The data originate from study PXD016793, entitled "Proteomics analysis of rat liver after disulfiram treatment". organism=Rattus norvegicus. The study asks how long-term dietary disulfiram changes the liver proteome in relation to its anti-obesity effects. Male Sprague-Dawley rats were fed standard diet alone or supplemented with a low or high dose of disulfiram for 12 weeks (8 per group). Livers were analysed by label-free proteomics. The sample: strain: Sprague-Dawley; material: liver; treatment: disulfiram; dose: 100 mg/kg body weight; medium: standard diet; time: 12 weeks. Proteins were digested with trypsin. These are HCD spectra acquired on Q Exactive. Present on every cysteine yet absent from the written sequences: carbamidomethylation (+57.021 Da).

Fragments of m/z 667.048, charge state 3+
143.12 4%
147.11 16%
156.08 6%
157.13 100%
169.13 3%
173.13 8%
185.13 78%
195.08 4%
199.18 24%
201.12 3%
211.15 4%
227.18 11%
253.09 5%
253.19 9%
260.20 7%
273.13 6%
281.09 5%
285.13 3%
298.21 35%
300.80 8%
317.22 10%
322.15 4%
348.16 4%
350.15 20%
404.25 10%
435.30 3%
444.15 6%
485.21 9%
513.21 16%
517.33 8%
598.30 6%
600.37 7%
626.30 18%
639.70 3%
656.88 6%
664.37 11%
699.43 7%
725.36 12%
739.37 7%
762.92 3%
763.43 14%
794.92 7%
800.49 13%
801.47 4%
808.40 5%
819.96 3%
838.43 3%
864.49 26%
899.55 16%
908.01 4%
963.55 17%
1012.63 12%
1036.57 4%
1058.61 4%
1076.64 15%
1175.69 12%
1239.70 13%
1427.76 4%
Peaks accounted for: 147.11 (y1) | 157.13 (a2) | 173.13 (internal-VT-CO) | 185.13 (b2) | 199.18 (internal-LL-CO) | 201.12 (internal-VT) | 211.15 (internal-LP) | 227.18 (internal-LL) | 253.09 (internal-DH) | 260.20 (y2) | 298.21 (b3) | 317.22 (y3) | 348.16 (internal-TVM(ox)) | 350.15 (internal-PDH) | 404.25 (y4) | 513.21 (internal-PDHY) | 517.33 (y5) | 600.37 (y6-CH4SO) | 626.30 (internal-PDHYL) | 664.37 (y6) | 699.43 (y7-CH4SO) | 725.36 (internal-PDHYLV) | 762.92 (y14-CH4SO 2+) | 763.43 (y7) | 794.92 (y14 2+) | 800.49 (y8-CH4SO) | 864.49 (y8) | 899.55 (y9-CH4SO) | 908.01 (y16 2+) | 963.55 (y9) | 1012.63 (y10-CH4SO) | 1036.57 (b9) | 1058.61 (y10-H2O) | 1076.64 (y10) | 1239.70 (y11)
Proposed peptide: ALLLPDHYLVTVM(ox)LSGIK
Certainty: 0.99
Also possible: none
Mods: oxidation on M13
Chemical formula: C93H155N21O25S
Intensity explained: 82%
Source protein: Staphylococcal nuclease domain-containing protein 1 (Snd1, Q66X93)
Species: Rattus norvegicus
Observed mass: 1998.122 Da